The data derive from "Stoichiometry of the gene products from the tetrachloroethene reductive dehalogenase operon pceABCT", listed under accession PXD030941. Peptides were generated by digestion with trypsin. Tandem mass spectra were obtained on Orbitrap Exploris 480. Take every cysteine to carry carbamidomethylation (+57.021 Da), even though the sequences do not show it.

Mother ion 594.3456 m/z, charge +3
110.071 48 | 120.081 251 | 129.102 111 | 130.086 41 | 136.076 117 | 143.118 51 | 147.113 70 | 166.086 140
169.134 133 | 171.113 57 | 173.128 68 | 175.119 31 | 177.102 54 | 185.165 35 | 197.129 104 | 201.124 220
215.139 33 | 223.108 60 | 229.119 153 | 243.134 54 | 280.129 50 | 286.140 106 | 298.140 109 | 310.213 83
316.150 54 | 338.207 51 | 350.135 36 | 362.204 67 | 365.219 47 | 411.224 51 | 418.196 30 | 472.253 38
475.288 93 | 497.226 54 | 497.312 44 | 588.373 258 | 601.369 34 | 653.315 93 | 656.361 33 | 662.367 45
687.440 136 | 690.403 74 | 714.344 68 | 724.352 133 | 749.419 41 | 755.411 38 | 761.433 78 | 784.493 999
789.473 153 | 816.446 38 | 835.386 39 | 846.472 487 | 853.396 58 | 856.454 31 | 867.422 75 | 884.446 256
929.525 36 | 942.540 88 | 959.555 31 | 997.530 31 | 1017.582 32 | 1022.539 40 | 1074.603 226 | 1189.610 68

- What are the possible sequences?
  NNKVEELGIPVLLNTK
Confidence in the match: very high, 99%
Alternative assignments: none close

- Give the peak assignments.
  - y1-H2O, 129.10
- y1-NH3, 130.09
- y1, 147.11
- int IPV, 310.21
- y3, 362.20
- y4, 475.29
- y5, 588.37
- y6, 687.44
- b6, 714.34
- y7, 784.49
- a8, 856.45
- b8-NH3, 867.42
- b8, 884.45
- b9, 997.53